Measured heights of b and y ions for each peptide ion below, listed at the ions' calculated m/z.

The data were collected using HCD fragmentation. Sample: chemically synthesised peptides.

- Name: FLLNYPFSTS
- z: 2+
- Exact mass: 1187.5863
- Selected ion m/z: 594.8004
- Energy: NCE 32
m/z (Th)        Relative [%]    annotation
===============================================
106.050         64              y1
207.098         57              y2
261.160         100             b2
374.244         12              b3
488.287         16              b4
538.251         95              y5
651.350         78              b5
748.403         14              b6
$$$$

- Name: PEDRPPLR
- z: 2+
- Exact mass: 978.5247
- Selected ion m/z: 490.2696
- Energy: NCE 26
m/z (Th)        Relative [%]    annotation
===============================================
175.119         34              y1
227.103         5               b2
319.708         80              y5++
342.130         2               b3
377.222         100             y6++
441.743         1               y7++
482.309         17              y4
498.231         20              b4
805.420         29              b7
$$$$

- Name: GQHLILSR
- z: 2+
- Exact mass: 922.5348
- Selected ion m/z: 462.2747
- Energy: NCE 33
m/z (Th)        Relative [%]    annotation
===============================================
175.119         13              y1
186.087         13              b2
262.151         10              y2
323.146         38              b3
369.735         100             y6++
375.235         30              y3
436.230         18              b4
488.319         83              y4
549.314         5               b5
601.403         89              y5
662.398         1               b6
738.462         47              y6
$$$$

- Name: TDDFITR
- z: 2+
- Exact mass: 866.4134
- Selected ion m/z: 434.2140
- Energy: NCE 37
m/z (Th)        Relative [%]    annotation
===============================================
175.119         75              y1
217.082         43              b2
276.167         43              y2
332.109         22              b3
389.251         50              y3
536.319         100             y4
651.346         82              y5
766.373         33              y6
$$$$

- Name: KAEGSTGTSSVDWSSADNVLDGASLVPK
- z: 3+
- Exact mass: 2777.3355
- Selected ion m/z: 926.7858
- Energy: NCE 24
m/z (Th)        Relative [%]    annotation
===============================================
147.113         5               y1
200.139         1               b2
244.166         100             y2
329.182         3               b3
343.234         17              y3
386.203         1               b4
456.318         3               y4
473.235         3               b5
543.350         15              y5
556.819         1               y11++
560.759         5               b12++
574.283         2               b6
614.387         2               y6
631.305         2               b7
653.799         9               b13++
671.409         14              y7
693.367         1               y14++
697.315         6               b14++
732.352         5               b8
736.883         1               y15++
740.831         2               b15++
776.350         1               b16++
786.436         27              y8
819.384         4               b9
829.923         2               y16++
833.863         5               b17++
890.885         13              b18++
899.520         58              y9
906.416         4               b10
940.419         43              b19++
996.961         3               b20++
998.588         8               y10
1005.485        14              b11
1054.474        5               b21++
1082.985        3               b22++
1112.631        8               y11
1118.504        7               b23++
1120.512        21              b12
1162.020        2               b24++
1218.562        3               b25++
1227.658        13              y12
1268.096        8               b26++
1298.695        6               y13
1306.591        10              b13
1385.727        9               y14
1393.623        6               b14
1472.759        5               y15
1480.655        3               b15
1551.692        2               b16
1666.719        1               b17
1773.865        1               y17
1780.762        1               b18
1879.830        1               b19
$$$$

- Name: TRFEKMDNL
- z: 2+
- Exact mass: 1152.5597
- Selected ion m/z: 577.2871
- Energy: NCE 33
m/z (Th)        Relative [%]    annotation
===============================================
132.102         24              y1
246.145         16              y2
258.156         10              b2
397.205         14              b6++
454.718         86              b7++
511.740         17              b8++
534.267         64              b4
662.362         58              b5
793.403         31              b6
908.429         100             b7
$$$$

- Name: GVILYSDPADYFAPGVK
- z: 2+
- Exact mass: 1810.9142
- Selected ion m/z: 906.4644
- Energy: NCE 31
m/z (Th)        Relative [%]    annotation
===============================================
147.113         4               y1
157.097         9               b2
246.181         2               y2
270.181         95              b3
303.203         4               y3
383.265         20              b4
400.255         100             y4
471.293         28              y5
532.774         7               y10++
546.329         4               b5
590.288         2               y11++
618.361         13              y6
633.361         1               b6
781.424         17              y7
896.451         8               y8
967.488         5               y9
1064.541        87              y10
1179.568        17              y11
1266.600        45              y12
1412.673        1               b13
1429.663        32              y13
1542.747        8               y14
$$$$

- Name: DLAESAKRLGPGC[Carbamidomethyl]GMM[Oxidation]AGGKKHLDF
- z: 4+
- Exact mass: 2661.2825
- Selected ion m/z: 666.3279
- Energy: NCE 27
m/z (Th)        Relative [%]    annotation
===============================================
166.086         18              y1
229.118         80              b2
281.113         18              y2
300.155         32              b3
394.197         5               y3
422.737         3               y7++
429.198         11              b4
436.235         4               b8++
451.248         5               y8++
471.570         2               b14+++
486.767         4               y9++
516.230         3               b5
521.288         6               b10++
531.256         8               y4
541.248         4               y15+++
560.284         8               y10++
564.262         6               b16+++
625.805         54              y11++
649.983         8               y18+++
654.315         4               y12++
659.351         7               y5
692.682         9               y19+++
706.851         10              b14++
711.352         14              b21+++
716.361         17              y20+++
745.371         57              y21+++
757.038         15              b22+++
772.371         14              b15++
788.385         46              y22+++
794.733         13              b23+++
811.368         9               y15++
812.064         100             y23+++
833.075         6               b24+++
845.889         6               b16++
901.489         7               y8
972.526         5               y9
$$$$

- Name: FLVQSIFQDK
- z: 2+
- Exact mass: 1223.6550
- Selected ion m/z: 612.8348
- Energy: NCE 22
m/z (Th)        Relative [%]    annotation
===============================================
147.113         8               y1
261.160         100             b2
262.140         6               y2
360.228         27              b3
390.198         7               y3
433.224         3               y7++
482.759         39              y8++
537.267         20              y4
539.301         11              y9++
575.319         9               b5
650.351         15              y5
688.403         5               b6
737.383         46              y6
865.441         53              y7
964.510         61              y8
1077.594        5               y9
$$$$

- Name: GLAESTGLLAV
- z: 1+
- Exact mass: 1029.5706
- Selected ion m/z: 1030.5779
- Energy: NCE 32
m/z (Th)        Relative [%]    annotation
===============================================
171.113         30              b2
189.123         11              y2
242.150         56              b3
302.207         13              y3
371.193         63              b4
415.292         2               y4
458.225         17              b5
559.272         42              b6
573.361         9               y6
616.294         71              b7
660.393         4               y7
729.378         100             b8
842.462         40              b9
913.499         16              b10
$$$$